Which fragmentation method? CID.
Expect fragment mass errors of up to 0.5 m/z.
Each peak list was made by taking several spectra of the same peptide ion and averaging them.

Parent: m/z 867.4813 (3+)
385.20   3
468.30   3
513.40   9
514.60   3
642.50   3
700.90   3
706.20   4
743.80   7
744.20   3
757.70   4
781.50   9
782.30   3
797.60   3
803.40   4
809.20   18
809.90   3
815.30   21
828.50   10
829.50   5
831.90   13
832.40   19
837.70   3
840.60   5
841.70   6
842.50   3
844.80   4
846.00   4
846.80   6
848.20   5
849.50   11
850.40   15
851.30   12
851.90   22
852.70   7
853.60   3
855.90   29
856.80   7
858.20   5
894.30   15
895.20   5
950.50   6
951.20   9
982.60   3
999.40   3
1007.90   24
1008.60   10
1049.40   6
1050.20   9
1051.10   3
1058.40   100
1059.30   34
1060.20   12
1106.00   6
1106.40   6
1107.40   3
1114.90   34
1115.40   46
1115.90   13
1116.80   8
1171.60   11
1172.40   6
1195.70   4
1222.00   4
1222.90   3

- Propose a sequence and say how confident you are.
  GTTLITNLSSVLKDETVWEKPLR
Chance of being right: 99%

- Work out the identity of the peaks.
  385.20 y3+ | 468.30 b5-H2O+ | 513.40 y4+ | 514.60 y4+ isotope | 642.50 y5+ | 700.90 y11++ | 757.70 y12++ | 781.50 y20+++ | 828.50 y6+ | 829.50 y6+ isotope | 837.70 b16++ | 850.40 y14++ | 894.30 y15++ | 950.50 y16++ | 1007.90 y17++ | 1058.40 y18++ | 1114.90 y19++ | 1171.60 y20++

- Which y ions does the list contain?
  y3, y4, y5, y6, y11, y12, y14, y15, y16, y17, y18, y19 and y20.

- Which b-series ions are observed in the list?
  b16.